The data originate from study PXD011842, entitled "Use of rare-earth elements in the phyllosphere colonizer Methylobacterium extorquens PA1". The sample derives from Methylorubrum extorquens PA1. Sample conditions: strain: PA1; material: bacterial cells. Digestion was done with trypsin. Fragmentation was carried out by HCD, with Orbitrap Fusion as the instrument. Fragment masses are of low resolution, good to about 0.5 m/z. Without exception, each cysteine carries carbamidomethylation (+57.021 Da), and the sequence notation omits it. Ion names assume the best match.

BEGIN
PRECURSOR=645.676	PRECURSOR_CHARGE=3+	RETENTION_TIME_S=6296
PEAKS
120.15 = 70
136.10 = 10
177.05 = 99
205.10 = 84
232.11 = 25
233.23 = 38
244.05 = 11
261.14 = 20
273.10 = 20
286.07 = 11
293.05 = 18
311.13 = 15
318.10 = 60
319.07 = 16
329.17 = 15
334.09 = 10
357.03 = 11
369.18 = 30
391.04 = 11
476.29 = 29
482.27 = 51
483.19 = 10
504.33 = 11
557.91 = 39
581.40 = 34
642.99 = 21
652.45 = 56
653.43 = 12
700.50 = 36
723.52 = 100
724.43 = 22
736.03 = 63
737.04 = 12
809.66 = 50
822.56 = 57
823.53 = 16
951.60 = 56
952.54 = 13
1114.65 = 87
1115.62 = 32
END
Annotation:
y2 +GR: 232.11
y3 +H: 369.18
y4 +L: 482.27
y5 +V: 581.40
y6 +A: 652.45
y7 +A: 723.52
y8 +V: 822.56
y9 +E: 951.60
y9^2: 476.29
y10 +Y: 1114.65
y10^2: 557.91
y12^2 +GI: 642.99
y13^2 +D: 700.50
y14^2 +A: 736.03
y15^2 +F: 809.66
b2 +GF: 205.10
a2: 177.05
y9^3 or b3: 318.10
Imm-F: 120.15
Imm-Y: 136.10
y4+i: 483.19
y6+i: 653.43
y7+i: 724.43
y8+i: 823.53
y9+i: 952.54
y10+i: 1115.62
Putative peptide: GFLFADGIYEVAAVLHGR, probability 0.99
PTMs: none | Elemental formula: C91H135N23O24 | Calculated monoisotopic mass: 1934.0050 Da | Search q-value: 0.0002